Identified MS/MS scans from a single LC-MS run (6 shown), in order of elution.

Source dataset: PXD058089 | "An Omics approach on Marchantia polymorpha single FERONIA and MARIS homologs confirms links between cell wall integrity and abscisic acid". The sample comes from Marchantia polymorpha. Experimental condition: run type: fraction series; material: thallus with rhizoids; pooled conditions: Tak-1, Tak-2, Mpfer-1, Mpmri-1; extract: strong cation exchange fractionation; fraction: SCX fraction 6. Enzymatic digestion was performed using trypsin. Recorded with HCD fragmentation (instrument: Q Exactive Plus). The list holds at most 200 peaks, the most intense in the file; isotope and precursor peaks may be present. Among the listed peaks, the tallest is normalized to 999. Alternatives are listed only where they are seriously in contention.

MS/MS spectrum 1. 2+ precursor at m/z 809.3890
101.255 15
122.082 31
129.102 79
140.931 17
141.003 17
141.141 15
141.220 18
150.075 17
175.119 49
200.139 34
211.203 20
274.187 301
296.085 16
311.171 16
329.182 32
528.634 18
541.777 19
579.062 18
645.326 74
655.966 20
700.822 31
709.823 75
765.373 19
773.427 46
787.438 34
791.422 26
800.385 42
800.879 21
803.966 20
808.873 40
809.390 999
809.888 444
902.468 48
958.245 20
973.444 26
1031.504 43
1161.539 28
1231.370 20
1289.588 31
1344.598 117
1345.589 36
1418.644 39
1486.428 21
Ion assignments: 809.39 prec++, 809.89 prec++ iso1, 274.19 y2, 1344.60 b12, 709.82 y12++, 645.33 y6, 175.12 y1, 902.47 y8, 773.43 y7, 1031.50 y9, 800.39 prec-H2O++, 1418.64 y12, 200.14 b2, 329.18 b3, 1289.59 y11, 700.82 y12-H2O++, 973.44 b8, 311.17 b3-H2O
Peptide: AKEEEEEKGQADVR 0.99

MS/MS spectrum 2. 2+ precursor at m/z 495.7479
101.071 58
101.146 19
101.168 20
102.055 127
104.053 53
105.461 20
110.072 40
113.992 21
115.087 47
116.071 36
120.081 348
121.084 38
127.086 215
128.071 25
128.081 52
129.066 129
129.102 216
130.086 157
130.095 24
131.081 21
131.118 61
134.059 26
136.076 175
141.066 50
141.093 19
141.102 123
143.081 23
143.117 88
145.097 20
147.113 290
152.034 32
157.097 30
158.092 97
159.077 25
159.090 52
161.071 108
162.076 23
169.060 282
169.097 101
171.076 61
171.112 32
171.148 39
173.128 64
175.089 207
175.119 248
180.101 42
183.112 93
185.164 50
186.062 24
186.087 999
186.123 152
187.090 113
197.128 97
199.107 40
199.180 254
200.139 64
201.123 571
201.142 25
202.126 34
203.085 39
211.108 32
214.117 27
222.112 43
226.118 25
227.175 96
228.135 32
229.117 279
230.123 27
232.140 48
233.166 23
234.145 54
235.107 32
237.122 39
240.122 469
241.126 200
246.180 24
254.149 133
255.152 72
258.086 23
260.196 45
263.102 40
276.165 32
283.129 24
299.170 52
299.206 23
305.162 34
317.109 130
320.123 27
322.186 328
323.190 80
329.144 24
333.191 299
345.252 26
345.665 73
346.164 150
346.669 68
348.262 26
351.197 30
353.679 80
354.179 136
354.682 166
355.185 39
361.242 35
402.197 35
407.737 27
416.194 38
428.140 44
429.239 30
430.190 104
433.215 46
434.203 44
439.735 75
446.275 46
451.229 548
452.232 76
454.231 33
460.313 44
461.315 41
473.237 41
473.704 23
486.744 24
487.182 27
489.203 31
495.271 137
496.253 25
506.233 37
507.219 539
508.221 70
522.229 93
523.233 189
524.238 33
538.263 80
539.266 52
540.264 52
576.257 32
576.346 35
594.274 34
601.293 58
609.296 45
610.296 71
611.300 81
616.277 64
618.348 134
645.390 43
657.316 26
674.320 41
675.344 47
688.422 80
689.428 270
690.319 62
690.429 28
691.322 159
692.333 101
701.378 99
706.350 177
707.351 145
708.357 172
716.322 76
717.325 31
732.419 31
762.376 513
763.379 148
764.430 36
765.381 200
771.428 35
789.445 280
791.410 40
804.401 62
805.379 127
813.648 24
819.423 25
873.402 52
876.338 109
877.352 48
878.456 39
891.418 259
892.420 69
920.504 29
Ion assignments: 201.12 a2, 762.38 y6, 333.19 y2, 147.11 y1, 229.12 b2, 891.42 y7, 129.10 y1-H2O, 130.09 y1-NH3, 763.38 y6 iso1, 102.06 immonium E, 430.19 b4, 892.42 y7 iso1, 159.09 immonium W, 873.40 y7-H2O, 675.34 y5, 446.28 y3, 402.20 a4, 202.13 a2 iso1, 211.11 b2-H2O, 230.12 b2 iso1, 486.74 prec-H2O++
Peptide: VESNDIWK 0.99

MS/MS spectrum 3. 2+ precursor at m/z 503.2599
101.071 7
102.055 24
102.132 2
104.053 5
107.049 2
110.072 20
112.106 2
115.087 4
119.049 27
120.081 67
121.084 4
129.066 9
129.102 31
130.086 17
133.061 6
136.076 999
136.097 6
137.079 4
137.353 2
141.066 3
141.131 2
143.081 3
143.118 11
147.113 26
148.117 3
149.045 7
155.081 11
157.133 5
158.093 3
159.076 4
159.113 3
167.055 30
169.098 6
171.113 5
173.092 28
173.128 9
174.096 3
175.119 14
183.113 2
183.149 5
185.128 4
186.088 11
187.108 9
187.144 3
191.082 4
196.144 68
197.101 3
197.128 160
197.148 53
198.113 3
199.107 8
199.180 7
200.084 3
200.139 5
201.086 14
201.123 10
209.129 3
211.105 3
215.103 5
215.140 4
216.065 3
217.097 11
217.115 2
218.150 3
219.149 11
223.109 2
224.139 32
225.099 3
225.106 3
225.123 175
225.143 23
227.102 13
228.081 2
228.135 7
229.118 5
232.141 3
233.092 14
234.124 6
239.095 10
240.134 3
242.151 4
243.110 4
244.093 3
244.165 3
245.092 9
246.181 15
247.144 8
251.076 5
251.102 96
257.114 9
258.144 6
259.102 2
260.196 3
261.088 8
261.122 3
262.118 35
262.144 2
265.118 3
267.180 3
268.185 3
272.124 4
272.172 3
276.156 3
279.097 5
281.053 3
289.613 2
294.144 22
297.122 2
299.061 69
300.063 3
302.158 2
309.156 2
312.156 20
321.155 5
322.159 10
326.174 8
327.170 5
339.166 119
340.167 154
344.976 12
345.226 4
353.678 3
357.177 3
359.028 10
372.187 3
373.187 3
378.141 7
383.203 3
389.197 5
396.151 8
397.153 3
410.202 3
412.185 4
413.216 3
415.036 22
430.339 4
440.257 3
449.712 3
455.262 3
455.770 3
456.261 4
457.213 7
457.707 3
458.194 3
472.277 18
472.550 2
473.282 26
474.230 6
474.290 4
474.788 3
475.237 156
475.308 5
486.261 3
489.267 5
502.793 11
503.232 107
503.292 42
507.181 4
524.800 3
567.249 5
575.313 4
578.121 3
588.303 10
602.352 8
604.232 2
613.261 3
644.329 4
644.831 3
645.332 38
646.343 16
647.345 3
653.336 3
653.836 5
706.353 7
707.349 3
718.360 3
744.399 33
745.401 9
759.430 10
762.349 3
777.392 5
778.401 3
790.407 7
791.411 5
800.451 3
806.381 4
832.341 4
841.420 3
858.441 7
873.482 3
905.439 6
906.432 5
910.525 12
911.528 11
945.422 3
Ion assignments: 120.08 immonium F, 645.33 y6, 262.12 b2, 744.40 y7, 473.28 y4, 175.12 y1, 588.30 y5, 245.09 b2-NH3, 745.40 y7 iso1, 101.07 immonium Q, 858.44 y8, 234.12 a2, 345.23 y3, 474.29 y4 iso1, 121.08 immonium F iso1, 158.09 y1-NH3, 841.42 y8-NH3
Peptide: FNVGDQGLR 0.90

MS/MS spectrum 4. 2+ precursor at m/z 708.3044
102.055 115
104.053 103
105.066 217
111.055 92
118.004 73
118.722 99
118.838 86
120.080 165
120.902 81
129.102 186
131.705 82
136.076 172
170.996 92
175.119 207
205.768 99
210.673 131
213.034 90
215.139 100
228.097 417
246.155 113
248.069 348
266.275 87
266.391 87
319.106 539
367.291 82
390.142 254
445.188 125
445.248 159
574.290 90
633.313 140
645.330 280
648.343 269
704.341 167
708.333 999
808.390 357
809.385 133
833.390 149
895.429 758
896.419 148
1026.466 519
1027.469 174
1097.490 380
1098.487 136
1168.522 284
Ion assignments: 895.43 y8, 319.11 b3, 1026.47 y9, 1097.49 y10, 808.39 y7, 248.07 b2, 1168.52 y11, 645.33 y6, 390.14 b4, 175.12 y1, 1027.47 y9 iso1, 136.08 immonium Y, 445.25 y4, 1098.49 y10 iso1, 102.06 immonium E, 246.16 y2, 104.05 immonium M, 574.29 y5
Peptide: SC(cam)AAMSYAEAQAR 0.99

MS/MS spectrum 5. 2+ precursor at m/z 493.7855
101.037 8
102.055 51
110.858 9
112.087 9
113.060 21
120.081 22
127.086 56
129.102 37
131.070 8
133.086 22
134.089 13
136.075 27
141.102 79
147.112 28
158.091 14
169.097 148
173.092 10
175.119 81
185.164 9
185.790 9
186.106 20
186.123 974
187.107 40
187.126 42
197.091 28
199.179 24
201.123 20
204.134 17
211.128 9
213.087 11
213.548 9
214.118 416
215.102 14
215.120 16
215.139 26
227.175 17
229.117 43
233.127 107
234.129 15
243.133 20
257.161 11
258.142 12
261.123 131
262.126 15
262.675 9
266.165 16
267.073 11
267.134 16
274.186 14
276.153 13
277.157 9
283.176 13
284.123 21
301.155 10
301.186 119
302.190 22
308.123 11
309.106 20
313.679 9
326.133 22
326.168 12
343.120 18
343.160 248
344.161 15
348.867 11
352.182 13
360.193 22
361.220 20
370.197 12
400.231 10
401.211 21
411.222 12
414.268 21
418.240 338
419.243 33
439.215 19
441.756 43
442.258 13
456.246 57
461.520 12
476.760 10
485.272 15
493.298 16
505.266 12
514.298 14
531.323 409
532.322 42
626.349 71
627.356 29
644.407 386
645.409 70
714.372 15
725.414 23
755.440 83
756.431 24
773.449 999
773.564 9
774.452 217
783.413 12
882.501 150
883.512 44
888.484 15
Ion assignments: 773.45 y7, 186.12 a2, 214.12 b2, 531.32 y5, 644.41 y6, 418.24 y4, 343.16 b3, 774.45 y7 iso1, 169.10 int SV-H2O, 755.44 y7-H2O, 175.12 y1, 626.35 b6, 645.41 y6 iso1, 456.25 b4, 102.06 immonium E, 229.12 int VE, 187.13 a2 iso1, 532.32 y5 iso1, 187.11 int SV, 419.24 y4 iso1, 627.36 b6 iso1, 197.09 b2-NH3, 215.14 int EI-CO, 199.18 int IL-CO, 326.13 b3-NH3, 401.21 y4-NH3, 361.22 y3, 201.12 int VE-CO, 243.13 int EI, 439.22 b4-NH3, 227.18 int IL, 215.12 b2 iso1, 266.17 y5++, 344.16 b3 iso1, 485.27 prec-NH3++, 158.09 y1-NH3, 274.19 y2, 514.30 y5-NH3, 258.14 int LGS, 257.16 y2-NH3, 400.23 y4-H2O, 112.09 immonium R-NH3
Peptide: NVEILGSVR 0.99

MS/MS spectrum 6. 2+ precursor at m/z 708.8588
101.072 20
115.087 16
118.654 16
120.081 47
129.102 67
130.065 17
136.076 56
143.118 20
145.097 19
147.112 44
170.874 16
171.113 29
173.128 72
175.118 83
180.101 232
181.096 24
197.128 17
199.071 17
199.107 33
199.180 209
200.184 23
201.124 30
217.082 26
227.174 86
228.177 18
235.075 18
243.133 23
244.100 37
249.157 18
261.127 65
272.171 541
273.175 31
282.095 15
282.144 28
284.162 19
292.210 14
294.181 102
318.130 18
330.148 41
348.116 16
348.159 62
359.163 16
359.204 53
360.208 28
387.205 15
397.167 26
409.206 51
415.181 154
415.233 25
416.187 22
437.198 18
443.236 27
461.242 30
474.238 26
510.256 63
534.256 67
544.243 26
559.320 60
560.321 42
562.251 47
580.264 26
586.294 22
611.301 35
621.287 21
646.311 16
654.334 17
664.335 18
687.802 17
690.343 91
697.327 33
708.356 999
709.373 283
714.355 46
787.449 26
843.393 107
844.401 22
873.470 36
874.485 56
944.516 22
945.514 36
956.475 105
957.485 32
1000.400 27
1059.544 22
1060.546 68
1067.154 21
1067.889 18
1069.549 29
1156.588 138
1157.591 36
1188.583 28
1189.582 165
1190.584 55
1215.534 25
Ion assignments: 272.17 y2, 1156.59 y10, 843.39 y7, 956.48 y8, 175.12 y1, 261.13 b2, 348.16 b3, 714.36 y6, 330.15 b3-H2O, 1157.59 y10 iso1, 697.33 y6-NH3, 273.18 y2 iso1, 461.24 b4, 443.24 b4-H2O, 586.29 y5, 844.40 y7 iso1, 101.07 immonium Q, 284.16 b3-CH4SO, 197.13 b2-CH4SO
Peptide: LM(ox)SLLEQAQDPR 0.99
Probably co-isolated: LIEDASNITVSPR, charge 2, m/z 707.88; its peaks: 227.17 b2, 359.20 y3, 559.32 y5, 944.52 y9, 957.49 b9, 1059.54 y10, 1188.58 y11